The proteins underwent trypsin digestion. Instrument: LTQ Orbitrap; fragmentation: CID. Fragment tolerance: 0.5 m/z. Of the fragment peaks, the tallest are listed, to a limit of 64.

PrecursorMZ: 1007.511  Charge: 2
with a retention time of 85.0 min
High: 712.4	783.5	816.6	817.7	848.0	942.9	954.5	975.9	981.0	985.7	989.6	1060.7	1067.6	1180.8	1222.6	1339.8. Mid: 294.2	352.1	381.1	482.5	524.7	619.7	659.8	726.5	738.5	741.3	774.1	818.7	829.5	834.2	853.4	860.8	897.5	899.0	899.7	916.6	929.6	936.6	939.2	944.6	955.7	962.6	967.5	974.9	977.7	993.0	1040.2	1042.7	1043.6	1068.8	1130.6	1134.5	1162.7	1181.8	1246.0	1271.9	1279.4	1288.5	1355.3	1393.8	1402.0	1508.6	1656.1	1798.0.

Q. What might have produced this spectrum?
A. SGTLFDNVLITDDIEYAK
Estimated confidence: 99%

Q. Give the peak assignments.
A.
ion	m/z
y_8	954.5
y_10	1180.8
b_8-H2O	816.6
y_9	1067.6
b_10	1060.7
y_10-H2O	1162.7
b_10-H2O	1042.7
y_8 isotope	955.7
y_10 isotope	1181.8
y_9 isotope	1068.8
y_12	1393.8
y_3	381.1
y_14	1656.1
y_8-H2O	936.6
y_7	853.4
y_6	738.5
b_9-H2O	929.6

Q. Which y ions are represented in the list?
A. y3, y6, y7, y8, y9, y10, y12 and y14.

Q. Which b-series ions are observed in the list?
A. b10.

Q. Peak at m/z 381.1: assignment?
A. At m/z 381.1: y_3, corresponding to the last 3 residues (YAK), charge 1+.

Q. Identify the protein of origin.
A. Calreticulin (PHAVU_007G200800g, V7BGH4, Phaseolus vulgaris), residues 331 to 348.